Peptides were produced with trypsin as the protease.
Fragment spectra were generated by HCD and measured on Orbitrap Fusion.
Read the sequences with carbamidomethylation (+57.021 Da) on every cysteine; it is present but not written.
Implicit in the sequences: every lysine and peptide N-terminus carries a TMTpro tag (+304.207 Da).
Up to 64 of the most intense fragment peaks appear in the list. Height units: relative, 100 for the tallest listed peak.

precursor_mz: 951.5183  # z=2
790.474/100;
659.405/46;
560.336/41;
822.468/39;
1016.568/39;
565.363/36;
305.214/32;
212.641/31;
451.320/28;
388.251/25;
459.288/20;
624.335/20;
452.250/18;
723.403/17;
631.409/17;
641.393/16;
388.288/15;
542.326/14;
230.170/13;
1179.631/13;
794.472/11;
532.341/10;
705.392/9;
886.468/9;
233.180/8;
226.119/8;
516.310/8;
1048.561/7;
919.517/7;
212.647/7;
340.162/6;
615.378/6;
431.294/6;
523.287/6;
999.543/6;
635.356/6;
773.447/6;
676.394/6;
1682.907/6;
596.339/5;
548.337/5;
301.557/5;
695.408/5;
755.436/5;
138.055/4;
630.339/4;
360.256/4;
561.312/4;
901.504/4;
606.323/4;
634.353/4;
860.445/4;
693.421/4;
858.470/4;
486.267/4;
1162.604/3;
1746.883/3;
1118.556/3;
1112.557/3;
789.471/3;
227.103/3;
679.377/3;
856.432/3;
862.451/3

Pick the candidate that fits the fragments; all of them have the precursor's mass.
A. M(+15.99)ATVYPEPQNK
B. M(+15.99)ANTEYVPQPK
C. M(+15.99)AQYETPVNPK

Best fit: A

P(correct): 0.99
Matched peaks:
* 226.12 = internal PQ
* 227.10 = internal PE
* 305.21 = intact tag
* 340.16 = internal PQN
* 451.32 = y1
* 452.25 = b1
* 459.29 = b2-CH4SO
* 523.29 = b2
* 548.34 = y2-NH3
* 560.34 = b3-CH4SO
* 565.36 = y2
* 596.34 = a3
* 606.32 = b3-H2O
* 624.34 = b3
* 659.41 = b4-CH4SO
* 676.39 = y3-NH3
* 693.42 = y3
* 695.41 = a4
* 705.39 = b4-H2O
* 723.40 = b4
* 773.45 = y4-NH3
* 790.47 = y4
* 822.47 = b5-CH4SO
* 858.47 = a5
* 886.47 = b5
* 901.50 = y5-H2O
* 919.52 = y5
* 999.54 = y6-NH3
* 1016.57 = y6
* 1048.56 = b7-CH4SO
* 1112.56 = b7
* 1162.60 = y7-NH3
* 1179.63 = y7